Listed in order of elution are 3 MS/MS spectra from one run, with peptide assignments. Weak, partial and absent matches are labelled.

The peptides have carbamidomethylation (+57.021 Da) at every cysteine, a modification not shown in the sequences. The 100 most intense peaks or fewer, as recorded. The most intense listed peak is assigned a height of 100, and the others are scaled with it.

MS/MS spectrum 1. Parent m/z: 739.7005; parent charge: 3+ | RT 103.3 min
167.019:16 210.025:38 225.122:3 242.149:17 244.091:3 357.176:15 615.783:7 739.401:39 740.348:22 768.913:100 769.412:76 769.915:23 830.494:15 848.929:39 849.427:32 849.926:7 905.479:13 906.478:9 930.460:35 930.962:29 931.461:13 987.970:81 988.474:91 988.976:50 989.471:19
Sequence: IQDYCPNGLQVEGRPQVSR at M+1 (60%)
Ions assigned: 225.122 -> b2-17, 242.149 -> b2, 244.091 -> internal-QD, 357.176 -> b3, 768.913 -> y14^2+, 769.412 -> y14^2+ isotope, 769.915 -> y14^2+ 2nd isotope, 848.929 -> y15^2+, 849.427 -> y15^2+ isotope, 849.926 -> y15^2+ 2nd isotope, 930.460 -> y16^2+, 930.962 -> y16^2+ isotope, 931.461 -> y16^2+ 2nd isotope, 987.970 -> y17^2+, 988.474 -> y17^2+ isotope, 988.976 -> y17^2+ 2nd isotope, 989.471 -> y17^2+ 3rd isotope

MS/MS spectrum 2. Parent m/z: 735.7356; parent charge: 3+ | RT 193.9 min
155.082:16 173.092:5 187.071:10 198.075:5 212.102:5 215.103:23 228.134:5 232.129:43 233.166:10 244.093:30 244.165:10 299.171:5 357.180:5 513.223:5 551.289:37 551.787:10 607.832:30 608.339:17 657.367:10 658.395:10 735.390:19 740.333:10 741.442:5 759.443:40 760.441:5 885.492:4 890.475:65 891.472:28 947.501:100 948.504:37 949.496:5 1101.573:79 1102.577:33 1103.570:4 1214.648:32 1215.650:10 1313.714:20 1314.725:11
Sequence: RVTLSTTMGPGLIIDQSSLNV at M+3 (90%)
Calculated monoisotopic mass: 2201.1726 Da
From protein: Large ribosomal subunit protein uL1 (rplA, A0A1X0ZM20)
Ions assigned: 155.082 -> internal-GP, 212.102 -> internal-GPG, 215.103 -> y2-17, 228.134 -> internal-LN, 232.129 -> y2, 244.093 -> internal-DQ, 357.180 -> internal-IDQ, 551.289 -> b11^2+, 551.787 -> b11^2+ isotope, 607.832 -> b12^2+, 608.339 -> b12^2+ isotope, 658.395 -> b6, 759.443 -> b7, 760.441 -> b7 isotope, 890.475 -> b8, 891.472 -> b8 isotope, 947.501 -> b9, 948.504 -> b9 isotope, 1101.573 -> b11, 1102.577 -> b11 isotope, 1214.648 -> b12, 1215.650 -> b12 isotope

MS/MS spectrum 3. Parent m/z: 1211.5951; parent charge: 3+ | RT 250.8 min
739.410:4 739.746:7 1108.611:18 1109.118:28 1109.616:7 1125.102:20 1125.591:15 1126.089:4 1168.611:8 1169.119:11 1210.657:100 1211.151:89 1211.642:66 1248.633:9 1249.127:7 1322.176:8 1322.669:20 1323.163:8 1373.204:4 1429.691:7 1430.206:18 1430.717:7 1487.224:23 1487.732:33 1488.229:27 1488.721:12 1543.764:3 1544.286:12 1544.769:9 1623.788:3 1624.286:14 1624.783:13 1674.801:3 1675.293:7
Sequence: GILTCIDN[Deamidated]TFCSPWNQRPITLGVDLVMHSASK at M+1 (50%); else GILTCIDNTFCSPWNQRPITLGVDLVMHSASK at M+2 (10%)
Ions assigned for the first candidate: 1125.102 -> y20^2+, 1168.611 -> y21^2+, 1169.119 -> y21^2+ isotope, 1248.633 -> y22^2+, 1249.127 -> y22^2+ isotope, 1322.176 -> y23^2+, 1322.669 -> y23^2+ isotope, 1323.163 -> y23^2+ 2nd isotope, 1430.206 -> y25^2+, 1430.717 -> y25^2+ isotope, 1624.286 -> y28^2+, 1624.783 -> y28^2+ isotope, 1674.801 -> y29^2+, 1675.293 -> y29^2+ isotope

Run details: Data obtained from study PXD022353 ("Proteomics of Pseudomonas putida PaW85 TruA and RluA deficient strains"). In terms of species, the sample is from Pseudomonas putida KT2440. Sample details: strain: PaW85 (KT2440 isogenic); material: whole cells; genotype: wild type; medium: M9 glucose + casamino acids; time: mid-log phase. Proteolysis: trypsin. Instrument used: LTQ Orbitrap XL.